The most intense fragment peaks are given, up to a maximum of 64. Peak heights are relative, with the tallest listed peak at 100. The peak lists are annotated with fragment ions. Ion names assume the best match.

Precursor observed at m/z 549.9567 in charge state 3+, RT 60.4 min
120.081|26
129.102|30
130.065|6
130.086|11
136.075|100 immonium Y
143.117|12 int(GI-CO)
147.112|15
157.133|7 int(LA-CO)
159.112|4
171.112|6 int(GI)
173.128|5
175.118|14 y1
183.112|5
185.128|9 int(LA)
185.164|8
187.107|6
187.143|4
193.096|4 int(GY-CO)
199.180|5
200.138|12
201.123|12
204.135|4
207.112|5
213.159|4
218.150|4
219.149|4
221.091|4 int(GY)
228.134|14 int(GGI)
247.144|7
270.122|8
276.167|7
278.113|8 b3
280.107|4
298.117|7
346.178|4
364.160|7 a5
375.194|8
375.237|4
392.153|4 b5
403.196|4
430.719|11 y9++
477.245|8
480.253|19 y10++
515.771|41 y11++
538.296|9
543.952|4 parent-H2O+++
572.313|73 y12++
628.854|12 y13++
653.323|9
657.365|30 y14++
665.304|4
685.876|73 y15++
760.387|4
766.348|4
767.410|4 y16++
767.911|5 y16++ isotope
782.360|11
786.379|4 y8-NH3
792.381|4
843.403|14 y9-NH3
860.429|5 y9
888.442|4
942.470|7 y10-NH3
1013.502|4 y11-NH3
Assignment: GGYGGILAVGGGSSRSPR [50%]; or GGYGGLLAVGGGSSRSPR [50%]
Leucine and isoleucine cannot be told apart here.
Measured neutral mass: 1646.848 Da

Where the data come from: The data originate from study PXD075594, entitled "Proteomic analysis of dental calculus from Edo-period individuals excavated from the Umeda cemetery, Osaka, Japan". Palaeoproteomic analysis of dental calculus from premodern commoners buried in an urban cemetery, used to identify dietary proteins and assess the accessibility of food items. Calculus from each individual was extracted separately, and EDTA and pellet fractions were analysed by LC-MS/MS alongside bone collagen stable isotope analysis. Experimental condition: organism: Homo sapiens; material: dental calculus (archaeological). The protein sample was treated with trypsin for digestion. MS/MS on Q Exactive Plus, fragmentation by HCD.